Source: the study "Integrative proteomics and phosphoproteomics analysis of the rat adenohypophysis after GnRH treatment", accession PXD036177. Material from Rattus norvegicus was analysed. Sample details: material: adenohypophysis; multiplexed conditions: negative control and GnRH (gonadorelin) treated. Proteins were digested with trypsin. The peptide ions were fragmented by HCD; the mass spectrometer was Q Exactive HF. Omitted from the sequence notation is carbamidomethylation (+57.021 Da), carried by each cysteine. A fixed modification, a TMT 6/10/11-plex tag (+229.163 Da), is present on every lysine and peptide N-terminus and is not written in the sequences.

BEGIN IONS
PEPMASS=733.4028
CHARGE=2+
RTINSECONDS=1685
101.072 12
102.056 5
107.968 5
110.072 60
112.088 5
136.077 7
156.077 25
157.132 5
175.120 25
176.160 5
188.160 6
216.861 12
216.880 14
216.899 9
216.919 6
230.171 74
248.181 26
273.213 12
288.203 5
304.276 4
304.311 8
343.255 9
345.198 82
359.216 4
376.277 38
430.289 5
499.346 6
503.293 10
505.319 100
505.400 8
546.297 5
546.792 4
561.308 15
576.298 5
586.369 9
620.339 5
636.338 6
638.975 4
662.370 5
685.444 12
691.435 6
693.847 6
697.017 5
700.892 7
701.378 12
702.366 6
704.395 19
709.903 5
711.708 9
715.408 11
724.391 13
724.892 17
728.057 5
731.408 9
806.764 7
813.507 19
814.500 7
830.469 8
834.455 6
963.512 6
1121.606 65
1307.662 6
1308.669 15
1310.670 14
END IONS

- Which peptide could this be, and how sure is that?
  #1 DPGHVVEQLSR (prob. 0.99)

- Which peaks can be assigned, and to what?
  imm. Q 101.072, imm. E 102.056, imm. H 110.072, imm. R-NH3 112.088, y1 175.120, whole tag 230.171, b1 345.198, y4 503.293, b8 2+ 546.297, y10 2+ 561.308, b4 636.338, precursor-H2O 2+ 724.391, precursor-NH3 2+ 724.892, y6 731.408, y7 830.469, b7 963.512, y10 1121.606

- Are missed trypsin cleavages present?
  Zero.